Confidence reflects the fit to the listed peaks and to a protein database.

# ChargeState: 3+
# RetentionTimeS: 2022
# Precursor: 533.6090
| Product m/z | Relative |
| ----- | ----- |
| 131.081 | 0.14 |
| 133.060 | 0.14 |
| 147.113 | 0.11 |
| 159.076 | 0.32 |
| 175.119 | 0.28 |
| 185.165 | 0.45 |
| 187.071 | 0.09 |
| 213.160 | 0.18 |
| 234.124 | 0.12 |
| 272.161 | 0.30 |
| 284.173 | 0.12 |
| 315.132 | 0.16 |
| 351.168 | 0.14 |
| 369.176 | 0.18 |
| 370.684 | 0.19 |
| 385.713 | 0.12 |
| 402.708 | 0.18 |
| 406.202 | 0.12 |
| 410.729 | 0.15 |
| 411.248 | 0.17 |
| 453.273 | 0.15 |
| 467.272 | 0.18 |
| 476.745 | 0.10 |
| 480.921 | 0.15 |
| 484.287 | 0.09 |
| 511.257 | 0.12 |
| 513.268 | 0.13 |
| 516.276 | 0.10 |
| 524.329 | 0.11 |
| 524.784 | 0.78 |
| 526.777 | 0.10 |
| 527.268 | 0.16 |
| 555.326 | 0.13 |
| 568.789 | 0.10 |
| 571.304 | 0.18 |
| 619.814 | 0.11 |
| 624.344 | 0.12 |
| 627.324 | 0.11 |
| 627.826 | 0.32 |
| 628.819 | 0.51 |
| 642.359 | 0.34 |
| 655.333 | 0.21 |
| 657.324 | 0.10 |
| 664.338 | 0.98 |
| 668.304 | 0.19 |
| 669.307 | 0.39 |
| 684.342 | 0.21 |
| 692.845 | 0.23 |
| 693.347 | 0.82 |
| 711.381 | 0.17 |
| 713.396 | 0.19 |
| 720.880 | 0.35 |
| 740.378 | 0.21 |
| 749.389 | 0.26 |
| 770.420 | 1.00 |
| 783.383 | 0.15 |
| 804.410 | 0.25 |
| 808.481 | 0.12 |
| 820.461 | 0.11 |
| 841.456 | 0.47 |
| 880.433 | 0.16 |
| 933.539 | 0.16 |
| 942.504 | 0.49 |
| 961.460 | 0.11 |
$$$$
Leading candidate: TGLADAQTAGASASLHK, 99%
Chemical formula: C66H111N21O25; Mass error: -0.5 ppm; Intensity explained: 51%; Backbone bonds with an ion: 14 of 16; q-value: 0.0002
Assigned peaks: a2 at 131.081, y1 at 147.113, b2 at 159.076, internal-AD at 187.071, b3 at 272.161, y2 at 284.173, internal-DAQ at 315.132, y8++ at 385.713, y15+++ at 480.921, y4 at 484.287, b6-H2O at 511.257, y11-H2O++ at 526.777, y11-NH3++ at 527.268, y5 at 555.326, y12++ at 571.304, y13-H2O++ at 619.814, y6-H2O at 624.344, y13++ at 628.819, y6 at 642.359, y14-H2O++ at 655.333, b7 at 657.324, y14++ at 664.338, y7 at 713.396, y15++ at 720.880, y16-H2O++ at 740.378, y16++ at 749.389, y8 at 770.420, y9 at 841.456, y10 at 942.504

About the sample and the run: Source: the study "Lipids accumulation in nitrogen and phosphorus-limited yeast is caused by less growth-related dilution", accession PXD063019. Organisms in this study: Yarrowia lipolytica and Rhodotorula toruloides. The sample: strain: IFO0880; material: cells; method: label-free data-dependent acquisition, Orbitrap Fusion Lumos. Proteolytic enzyme: trypsin. The peptide ions were fragmented by HCD.